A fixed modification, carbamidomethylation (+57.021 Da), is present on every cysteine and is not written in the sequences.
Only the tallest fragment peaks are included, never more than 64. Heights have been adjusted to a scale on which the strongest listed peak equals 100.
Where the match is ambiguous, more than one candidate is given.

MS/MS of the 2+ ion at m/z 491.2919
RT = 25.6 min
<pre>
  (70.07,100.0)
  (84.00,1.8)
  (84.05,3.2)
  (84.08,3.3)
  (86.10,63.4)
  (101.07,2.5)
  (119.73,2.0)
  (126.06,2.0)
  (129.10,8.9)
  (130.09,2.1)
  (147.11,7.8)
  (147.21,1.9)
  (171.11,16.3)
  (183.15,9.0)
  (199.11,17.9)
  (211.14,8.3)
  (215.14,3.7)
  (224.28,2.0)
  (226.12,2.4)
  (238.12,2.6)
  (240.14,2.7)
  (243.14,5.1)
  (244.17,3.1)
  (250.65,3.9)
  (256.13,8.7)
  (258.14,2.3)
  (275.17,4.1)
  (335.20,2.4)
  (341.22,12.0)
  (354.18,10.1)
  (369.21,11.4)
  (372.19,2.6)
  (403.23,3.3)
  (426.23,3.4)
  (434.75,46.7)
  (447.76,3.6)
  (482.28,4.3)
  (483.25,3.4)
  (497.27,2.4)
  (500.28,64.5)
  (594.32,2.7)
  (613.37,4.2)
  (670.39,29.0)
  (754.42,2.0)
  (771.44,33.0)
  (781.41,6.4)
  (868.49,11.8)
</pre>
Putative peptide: IPTGLPGAQK
Confidence: near certain, 99%
Molecular formula: C44H76N12O13; Theoretical neutral mass: 980.5655 Da; Error: +3.8 ppm; Backbone bonds with an ion: 8 of 9; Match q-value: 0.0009; Stretches of unproven order: G7-A8
Peak labels:
<pre>
  (70.07,100.0) = imm. P
  (84.00,1.8) = ?
  (84.05,3.2) = imm. Q-NH3
  (84.08,3.3) = imm. K-NH3
  (86.10,63.4) = imm. L/I
  (101.07,2.5) = imm. Q
  (119.73,2.0) = ?
  (126.06,2.0) = ?
  (129.10,8.9) = y_1-H2O
  (130.09,2.1) = y_1-NH3
  (147.11,7.8) = y_1
  (147.21,1.9) = ?
  (171.11,16.3) = int(GL)
  (183.15,9.0) = a_2
  (199.11,17.9) = int(PT)
  (211.14,8.3) = b_2
  (215.14,3.7) = ?
  (224.28,2.0) = ?
  (226.12,2.4) = int(PGA)
  (238.12,2.6) = int(PTG-H2O)
  (240.14,2.7) = ?
  (243.14,5.1) = ?
  (244.17,3.1) = ?
  (250.65,3.9) = y_5++
  (256.13,8.7) = int(PTG)
  (258.14,2.3) = y_2-NH3
  (275.17,4.1) = y_2
  (335.20,2.4) = ?
  (341.22,12.0) = a_4
  (354.18,10.1) = int(PGAQ)
  (369.21,11.4) = b_4
  (372.19,2.6) = ?
  (403.23,3.3) = y_4
  (426.23,3.4) = y_9-NH3++
  (434.75,46.7) = y_9++
  (447.76,3.6) = ?
  (482.28,4.3) = ?
  (483.25,3.4) = y_5-NH3
  (497.27,2.4) = ?
  (500.28,64.5) = y_5
  (594.32,2.7) = ?
  (613.37,4.2) = y_6
  (670.39,29.0) = y_7
  (754.42,2.0) = y_8-NH3
  (771.44,33.0) = y_8
  (781.41,6.4) = ?
  (868.49,11.8) = y_9
</pre>

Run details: Conditions of this sample: extract: ammonium bicarbonate protein extract, tryptic digest. The protease here was trypsin. Instrument and fragmentation method: Q Exactive, HCD.